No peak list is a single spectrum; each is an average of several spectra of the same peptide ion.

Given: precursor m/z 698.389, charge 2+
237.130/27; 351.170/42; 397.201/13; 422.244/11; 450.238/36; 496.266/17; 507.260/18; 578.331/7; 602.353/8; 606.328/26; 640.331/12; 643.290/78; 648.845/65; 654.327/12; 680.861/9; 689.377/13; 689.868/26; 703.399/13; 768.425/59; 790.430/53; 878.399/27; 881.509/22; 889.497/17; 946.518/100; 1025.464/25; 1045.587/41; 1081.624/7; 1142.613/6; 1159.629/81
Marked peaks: y9 = 946.518; y11 = 1159.629; y12++ = 648.845; y7 = 790.430; b3 = 351.170; y10 = 1045.587; b4 = 450.238; b2 = 237.130; b6 = 606.328; precursor-NH3++ = 689.868; b5 = 507.260; y8 = 889.497; precursor-H2O++ = 689.377; y6 = 703.399; y12-NH3++ = 640.331; a4 = 422.244; y5 = 602.353; a6 = 578.331
Best match: VHNVGVSTSLNLR (99%)
Molecular formula: C59H102N20O19
Monoisotopic mass: 1394.7630 Da
Backbone bonds with an ion: 8 of 12
Residues the ladder does not order: S9-R13

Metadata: The sample under study is from Zea mays. Fragmentation mode: CID.